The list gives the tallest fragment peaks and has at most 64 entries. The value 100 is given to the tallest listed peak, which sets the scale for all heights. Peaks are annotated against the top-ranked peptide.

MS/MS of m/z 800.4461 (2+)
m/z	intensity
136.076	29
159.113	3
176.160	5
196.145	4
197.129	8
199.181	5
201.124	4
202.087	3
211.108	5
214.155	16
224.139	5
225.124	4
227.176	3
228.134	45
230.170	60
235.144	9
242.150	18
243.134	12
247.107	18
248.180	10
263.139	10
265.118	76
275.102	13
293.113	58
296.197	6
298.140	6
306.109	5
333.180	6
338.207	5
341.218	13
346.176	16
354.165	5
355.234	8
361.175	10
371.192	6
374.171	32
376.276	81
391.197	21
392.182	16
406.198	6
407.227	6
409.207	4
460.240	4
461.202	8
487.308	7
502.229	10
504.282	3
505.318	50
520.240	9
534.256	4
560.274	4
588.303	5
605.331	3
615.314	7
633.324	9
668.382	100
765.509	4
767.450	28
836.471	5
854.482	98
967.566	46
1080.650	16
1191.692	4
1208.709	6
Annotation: y3 at 668.38, y5 at 854.48, y1 at 376.28, a2 at 265.12, cleaved tag at 230.17, b2 at 293.11, y2 at 505.32, y6 at 967.57, int(VQ) at 228.13, b3-H2O at 374.17, Y immonium at 136.08, y4 at 767.45, int(YVQ) at 391.20, int(QL) at 242.15, y7 at 1080.65, int(QL-CO) at 214.16, b3 at 392.18, int(VQL) at 341.22, b2-H2O at 275.10, b4-H2O at 502.23, int(YV) at 263.14, int(YV-CO) at 235.14, b4 at 520.24, b5 at 633.32, int(QLI) at 355.23, y2-H2O at 487.31, b5-H2O at 615.31, y8 at 1208.71, y5-H2O at 836.47, int(LI-CO) at 199.18, int(IS) at 201.12, y8-NH3 at 1191.69, int(LI) at 227.18, a5 at 605.33, int(YVQL) at 504.28
Proposed peptide: EYVQLISVYEK(tmt)
Est. probability: 0.99
Modified residues: a TMT 6/10/11-plex tag on K11; Monoisotopic mass: 1598.8759 Da; Mass error: +1.1 ppm; Share of listed intensity explained: 83%; Cleavages seen: 9 of 10; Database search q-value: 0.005; Protein: Olfactomedin-4 (OLFM4, Q6UX06); Neutral mass: 1598.878 Da; Order not fixed by the main ion series: E1-Y2

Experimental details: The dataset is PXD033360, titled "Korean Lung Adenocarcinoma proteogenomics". The biological material was derived from Homo sapiens. Recorded for this sample: material: lung tissue; clinical group: never-smoker lung adenocarcinoma without EGFR or ALK alteration; extract: tryptic peptides, high-pH reversed-phase fraction, global proteome; fraction: 9. Enzyme used for proteolysis: trypsin. Instrument: Q Exactive; fragmentation: HCD.